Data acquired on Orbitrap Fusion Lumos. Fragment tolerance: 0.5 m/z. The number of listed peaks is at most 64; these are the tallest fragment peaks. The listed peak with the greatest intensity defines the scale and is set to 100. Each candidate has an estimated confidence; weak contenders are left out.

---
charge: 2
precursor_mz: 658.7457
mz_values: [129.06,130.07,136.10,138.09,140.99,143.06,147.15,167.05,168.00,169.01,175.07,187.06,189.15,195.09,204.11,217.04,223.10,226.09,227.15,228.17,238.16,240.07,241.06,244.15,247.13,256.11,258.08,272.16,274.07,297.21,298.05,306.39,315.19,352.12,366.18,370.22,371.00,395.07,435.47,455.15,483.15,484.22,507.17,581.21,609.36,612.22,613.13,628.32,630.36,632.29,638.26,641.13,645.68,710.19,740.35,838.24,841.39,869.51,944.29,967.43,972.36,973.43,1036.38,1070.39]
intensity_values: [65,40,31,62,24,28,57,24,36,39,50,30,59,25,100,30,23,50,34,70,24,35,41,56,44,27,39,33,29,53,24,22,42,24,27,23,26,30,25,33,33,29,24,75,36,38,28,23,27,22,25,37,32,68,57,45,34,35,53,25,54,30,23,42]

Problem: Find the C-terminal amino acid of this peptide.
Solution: D = aspartate.

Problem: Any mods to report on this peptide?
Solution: Yes. Mods: phosphorylation on S3.

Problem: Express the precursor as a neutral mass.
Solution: Using (m/z − 1.00728) × 2, the mass is 1315.477 Da.

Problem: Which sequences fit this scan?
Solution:
  RAS(+79.97)GEEQECLD, probability 99%

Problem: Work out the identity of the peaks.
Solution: 247.13 y2 | 228.17 b2 | 395.07 b3 | 581.21 b5 | 710.19 b6 | 838.24 b7 | 967.43 b8 | 1070.39 b9 | 297.21 b3-H3PO4 | 483.15 b5-H3PO4 | 612.22 b6-H3PO4 | 740.35 b7-H3PO4 | 435.47 b8-H3PO4++ | 972.36 b9-H3PO4 | 129.06 a1 | 973.43 b9-H3PO4 13C

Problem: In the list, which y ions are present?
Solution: y2.